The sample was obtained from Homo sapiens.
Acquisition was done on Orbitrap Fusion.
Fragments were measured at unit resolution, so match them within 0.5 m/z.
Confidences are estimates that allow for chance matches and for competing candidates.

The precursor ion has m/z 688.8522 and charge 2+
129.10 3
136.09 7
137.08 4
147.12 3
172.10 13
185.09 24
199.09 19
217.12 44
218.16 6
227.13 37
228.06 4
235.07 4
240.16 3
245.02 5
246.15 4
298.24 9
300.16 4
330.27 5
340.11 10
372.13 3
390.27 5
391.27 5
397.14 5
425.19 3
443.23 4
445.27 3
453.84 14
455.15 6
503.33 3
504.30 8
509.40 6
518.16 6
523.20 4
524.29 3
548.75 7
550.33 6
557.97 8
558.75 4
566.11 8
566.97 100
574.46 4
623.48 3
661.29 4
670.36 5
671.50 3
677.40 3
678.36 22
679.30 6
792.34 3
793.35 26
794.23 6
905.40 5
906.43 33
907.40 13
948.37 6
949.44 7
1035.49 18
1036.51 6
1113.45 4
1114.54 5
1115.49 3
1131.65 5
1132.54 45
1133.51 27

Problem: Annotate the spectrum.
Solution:
ion	m/z
y1	185.09
y2	300.16
y4	550.33
y5	678.36
y5^2	340.11
y6	793.35
y6^2	397.14
y7	906.43
y7^2	453.84
y8	1035.49
y9	1132.54
y9^2	566.97
y10^2	623.48
b2	245.02
y5-NH3	661.29
y9-H2O	1114.54
y9-H2O^2	557.97
b2-H2O	227.13
a2	217.12
a4	443.23
y5 13C	679.30
y6 13C	794.23
y7 13C	907.40
y8 13C	1036.51
y9 13C	1133.51

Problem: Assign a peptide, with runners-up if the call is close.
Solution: MLPEIDQNK[Label:13C(6)15N(2)]DR[Label:13C(6)15N(4)]
Reliability: near certain

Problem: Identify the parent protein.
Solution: Eukaryotic translation initiation factor 4 gamma 2 (EIF4G2, P78344), residues 704 to 714.

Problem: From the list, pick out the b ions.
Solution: b2.

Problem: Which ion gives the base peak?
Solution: It is y9^2 at m/z 566.97: the last 9 residues (PEIDQNKDR), charge 2+.

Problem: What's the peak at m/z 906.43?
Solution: That peak, m/z 906.43, is y7: the last 7 residues (IDQNKDR), charge 1+.